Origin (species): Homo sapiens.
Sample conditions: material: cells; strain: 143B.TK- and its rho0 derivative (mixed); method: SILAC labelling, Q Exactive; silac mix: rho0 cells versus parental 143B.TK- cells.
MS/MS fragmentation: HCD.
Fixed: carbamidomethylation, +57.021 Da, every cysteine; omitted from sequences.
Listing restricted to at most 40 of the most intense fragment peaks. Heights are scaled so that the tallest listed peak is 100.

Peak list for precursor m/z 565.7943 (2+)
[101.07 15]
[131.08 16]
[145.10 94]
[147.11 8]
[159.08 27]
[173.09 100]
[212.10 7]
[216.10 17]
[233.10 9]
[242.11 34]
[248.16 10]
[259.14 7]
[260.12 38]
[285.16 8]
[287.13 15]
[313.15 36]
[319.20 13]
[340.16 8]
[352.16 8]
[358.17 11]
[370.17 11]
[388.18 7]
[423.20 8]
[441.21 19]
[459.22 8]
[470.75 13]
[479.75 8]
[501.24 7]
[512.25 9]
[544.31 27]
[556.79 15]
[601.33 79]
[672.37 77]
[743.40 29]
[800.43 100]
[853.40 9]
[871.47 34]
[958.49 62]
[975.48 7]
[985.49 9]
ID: TASAGAAGPGAATK - 0.99
Modified residues: none
Calculated monoisotopic mass: 1129.5728 Da
Mass error: +1.1 ppm
Share of listed intensity explained: 90%
Bond coverage: 10 of 13
Source protein: Protein CDV3 homolog (CDV3, Q9UKY7)
Organism: Homo sapiens
Precursor neutral mass: 1129.574 Da
Annotation:
[101.07 15] ?
[131.08 16] int. AS-CO
[145.10 94] a2
[147.11 8] y1
[159.08 27] int. AS
[173.09 100] b2
[212.10 7] int. GPG
[216.10 17] int. SAG
[233.10 9] ?
[242.11 34] b3-H2O
[248.16 10] y2
[259.14 7] ?
[260.12 38] b3
[285.16 8] ?
[287.13 15] int. ASAG
[313.15 36] b4-H2O
[319.20 13] y3
[340.16 8] ?
[352.16 8] ?
[358.17 11] ?
[370.17 11] b5-H2O
[388.18 7] b5
[423.20 8] ?
[441.21 19] b6-H2O
[459.22 8] b6
[470.75 13] y12-H2O++
[479.75 8] y12++
[501.24 7] ?
[512.25 9] b7-H2O
[544.31 27] y6
[556.79 15] precursor-H2O++
[601.33 79] y7
[672.37 77] y8
[743.40 29] y9
[800.43 100] y10
[853.40 9] ?
[871.47 34] y11
[958.49 62] y12
[975.48 7] ?
[985.49 9] ?